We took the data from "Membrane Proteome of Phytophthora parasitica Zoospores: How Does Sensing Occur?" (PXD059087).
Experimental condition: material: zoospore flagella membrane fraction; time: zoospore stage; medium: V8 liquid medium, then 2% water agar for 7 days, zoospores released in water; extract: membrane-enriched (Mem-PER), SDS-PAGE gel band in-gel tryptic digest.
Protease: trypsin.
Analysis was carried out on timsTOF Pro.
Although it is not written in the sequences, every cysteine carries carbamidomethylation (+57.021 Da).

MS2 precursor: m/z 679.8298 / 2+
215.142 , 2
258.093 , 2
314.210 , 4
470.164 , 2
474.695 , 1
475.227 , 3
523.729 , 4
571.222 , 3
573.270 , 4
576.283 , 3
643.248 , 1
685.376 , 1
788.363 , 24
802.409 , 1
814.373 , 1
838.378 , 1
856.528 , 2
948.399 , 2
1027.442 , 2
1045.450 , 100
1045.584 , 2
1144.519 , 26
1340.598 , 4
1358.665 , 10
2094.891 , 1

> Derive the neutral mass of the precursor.
Subtract 1.00728 from the m/z and multiply the result by 2: 1357.645 Da.

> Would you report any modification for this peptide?
No, nothing to report.

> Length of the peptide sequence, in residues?
A total of 12 residues.

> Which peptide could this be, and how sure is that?
TIVPCPDTPACK - firm

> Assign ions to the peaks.
576.283 y5; 788.363 y7; 948.399 y8; 474.695 y8++; 1045.450 y9; 1144.519 y10; 215.142 b2; 314.210 b3; 1027.442 y9-H2O; 258.093 PC internal; 571.222 PCPDT internal